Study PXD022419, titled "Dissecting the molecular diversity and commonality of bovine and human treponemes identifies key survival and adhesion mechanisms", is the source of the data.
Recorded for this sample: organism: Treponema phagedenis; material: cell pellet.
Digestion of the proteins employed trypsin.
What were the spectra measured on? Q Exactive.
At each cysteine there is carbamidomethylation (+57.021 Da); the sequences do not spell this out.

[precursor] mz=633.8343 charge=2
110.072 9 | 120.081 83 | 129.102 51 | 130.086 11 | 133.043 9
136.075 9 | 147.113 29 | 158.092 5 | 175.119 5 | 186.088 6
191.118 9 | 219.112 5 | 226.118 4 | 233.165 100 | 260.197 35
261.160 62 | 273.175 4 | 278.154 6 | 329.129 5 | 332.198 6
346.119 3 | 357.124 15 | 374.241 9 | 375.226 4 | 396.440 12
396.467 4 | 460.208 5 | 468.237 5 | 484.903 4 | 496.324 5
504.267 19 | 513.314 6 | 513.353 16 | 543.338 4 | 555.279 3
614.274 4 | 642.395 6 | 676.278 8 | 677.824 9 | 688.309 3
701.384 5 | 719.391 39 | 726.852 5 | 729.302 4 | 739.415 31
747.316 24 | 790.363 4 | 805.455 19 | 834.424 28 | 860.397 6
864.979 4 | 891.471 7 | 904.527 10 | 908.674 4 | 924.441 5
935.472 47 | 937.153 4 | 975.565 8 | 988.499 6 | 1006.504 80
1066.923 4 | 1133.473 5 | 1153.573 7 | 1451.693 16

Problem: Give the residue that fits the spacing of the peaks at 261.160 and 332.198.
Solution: The match is alanine (A): gap 71.038, residue mass 71.037.

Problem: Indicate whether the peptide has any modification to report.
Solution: The answer is no.

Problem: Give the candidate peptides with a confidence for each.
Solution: LFATDSKEDLK
Match confidence: secure, 99%
Could also be: none in contention

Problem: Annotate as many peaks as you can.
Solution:
| m/z | ion |
|---|---|
| 120.08 | immonium F |
| 129.10 | y1-H2O |
| 130.09 | y1-NH3 |
| 147.11 | y1 |
| 191.12 | FA-CO internal |
| 219.11 | FA internal |
| 233.17 | a2 |
| 260.20 | y2 |
| 261.16 | b2 |
| 332.20 | b3 |
| 375.23 | y3 |
| 460.21 | DSKE internal |
| 468.24 | y8++ |
| 504.27 | y4 |
| 701.38 | y6-H2O |
| 719.39 | y6 |
| 834.42 | y7 |
| 935.47 | y8 |
| 988.50 | y9-H2O |
| 1006.50 | y9 |
| 1153.57 | y10 |
Probably co-isolated: KDEKPESIAVYEPIRK, 3+, precursor 634.68. Ions: y4 513.35, y5 642.40, y6 805.46, y7 904.53, y8 975.57